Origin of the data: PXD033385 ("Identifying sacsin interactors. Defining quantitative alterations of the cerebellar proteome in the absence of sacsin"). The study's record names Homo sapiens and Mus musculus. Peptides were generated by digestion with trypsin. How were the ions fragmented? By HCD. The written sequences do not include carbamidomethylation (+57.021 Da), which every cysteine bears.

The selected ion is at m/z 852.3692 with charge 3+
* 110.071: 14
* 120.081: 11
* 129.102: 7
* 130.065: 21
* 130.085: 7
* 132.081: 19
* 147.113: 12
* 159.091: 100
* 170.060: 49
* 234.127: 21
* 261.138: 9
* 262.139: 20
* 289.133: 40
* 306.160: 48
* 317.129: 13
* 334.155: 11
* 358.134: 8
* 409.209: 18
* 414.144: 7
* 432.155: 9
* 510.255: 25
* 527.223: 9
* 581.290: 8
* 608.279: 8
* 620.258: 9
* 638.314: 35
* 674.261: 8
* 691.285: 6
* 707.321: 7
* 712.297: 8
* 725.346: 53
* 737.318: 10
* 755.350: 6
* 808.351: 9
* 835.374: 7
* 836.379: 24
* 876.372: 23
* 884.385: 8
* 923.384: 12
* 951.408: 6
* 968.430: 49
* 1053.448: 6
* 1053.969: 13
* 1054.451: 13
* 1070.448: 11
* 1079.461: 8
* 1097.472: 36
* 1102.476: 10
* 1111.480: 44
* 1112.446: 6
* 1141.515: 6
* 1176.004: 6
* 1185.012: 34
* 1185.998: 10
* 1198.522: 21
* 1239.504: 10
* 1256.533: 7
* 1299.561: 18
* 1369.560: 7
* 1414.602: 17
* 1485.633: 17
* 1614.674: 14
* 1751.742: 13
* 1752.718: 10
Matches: {"WFDNQIHEADTTEDQSGATFDK": 0.99}
Formula: C110H155N29O42
Calculated monoisotopic mass: 2554.0884 Da
Explained intensity: 71%
Bond coverage: 19 of 21
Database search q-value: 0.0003
Order taken from the database: N4-Q5, D14-Q15
Peaks accounted for: 159.091: W immonium | 725.346: y7 | 968.430: y9 | 306.160: a2 | 1111.480: y20^2 | 1097.472: y10 | 638.314: y6 | 1185.012: y21^2 | 510.255: y4 | 836.379: y8-17 | 876.372: y16^2 | 1198.522: y11 | 262.139: y2 | 1299.561: y12 | 409.209: y3 | 1485.633: y14 | 1414.602: y13 | 1614.674: y15 | 110.071: H immonium | 1053.969: y19^2 | 1751.742: y16 | 147.113: y1 | 334.155: b2 | 120.081: F immonium | 1239.504: b10-17 | 1102.476: y20-18^2 | 620.258: b10-17^2 | 527.223: b8-17^2 | 674.261: b5-17 | 581.290: y5 | 358.134: int(DNQ) | 1079.461: y10-18 | 130.085: y1-17 | 129.102: y1-18 | 1256.533: b10 | 951.408: y9-17 | 1141.515: b9 | 1176.004: y21-18^2 | 1053.448: b8-17 | 691.285: b5